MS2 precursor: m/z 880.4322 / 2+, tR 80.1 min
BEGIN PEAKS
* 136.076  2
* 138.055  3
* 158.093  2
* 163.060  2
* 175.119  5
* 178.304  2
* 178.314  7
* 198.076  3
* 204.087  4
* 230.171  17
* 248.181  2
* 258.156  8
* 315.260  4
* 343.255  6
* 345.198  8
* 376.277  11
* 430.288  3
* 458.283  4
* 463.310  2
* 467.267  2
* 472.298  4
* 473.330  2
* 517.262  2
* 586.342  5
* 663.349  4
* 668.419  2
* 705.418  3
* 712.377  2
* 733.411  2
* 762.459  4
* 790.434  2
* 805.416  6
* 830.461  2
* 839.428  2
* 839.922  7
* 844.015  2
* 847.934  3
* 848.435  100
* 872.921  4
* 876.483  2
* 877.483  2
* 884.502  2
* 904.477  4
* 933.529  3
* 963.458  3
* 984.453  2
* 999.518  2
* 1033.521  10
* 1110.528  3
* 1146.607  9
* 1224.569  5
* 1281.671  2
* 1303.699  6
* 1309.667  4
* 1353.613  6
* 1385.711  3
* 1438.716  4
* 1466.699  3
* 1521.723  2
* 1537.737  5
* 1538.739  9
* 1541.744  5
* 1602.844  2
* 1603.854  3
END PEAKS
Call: (tmt)-LENFGNELYEM(ox)R [0.99]
Modifications: a TMT 6/10/11-plex tag on the N-terminus and oxidation on M11
Formula: C74[13C]4H119N18[15N]O25S
Calculated monoisotopic mass: 1758.8450 Da
Precursor mass error: +2.8 ppm
Intensity explained: 61%
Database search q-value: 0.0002
Observed mass: 1758.850 Da
Order not fixed by the main ion series: none
Peak labels: 848.435 precursor-CH4SO++, 230.171 cleaved tag, 1033.521 b7, 1146.607 b8, 258.156 y2-CH4SO, 343.255 b1, 1353.613 y11-CH4SO, 1224.569 y10-CH4SO, 175.119 y1, 586.342 b3, 472.298 b2, 1438.716 b10, 315.260 a1, 1309.667 b9, 663.349 y5-CH4SO, 904.477 b6, 963.458 y8-CH4SO, 1110.528 y9-CH4SO, 705.418 a4, 1281.671 a9, 136.076 imm Y, 733.411 b4, 790.434 b5, 158.093 y1-NH3, 876.483 a6
Probably mixed in: (tmt)-DLPTLDDSLADK(tmt) (2+), giving 376.277 y1, 458.283 b2, 762.459 y5, 877.483 y6, 999.518 b7, 1303.699 y10, 1385.711 b11

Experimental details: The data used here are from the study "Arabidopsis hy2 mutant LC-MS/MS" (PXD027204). Organism: Arabidopsis thaliana. Sample conditions: strain: Col-4; material: seedlings; genotype: wild type; medium: half-strength Murashige and Skoog, 1% sucrose, agar; fraction: 5. Proteins were cut into peptides with trypsin. For these measurements the instrument was Orbitrap Fusion Lumos and fragmentation was done by HCD.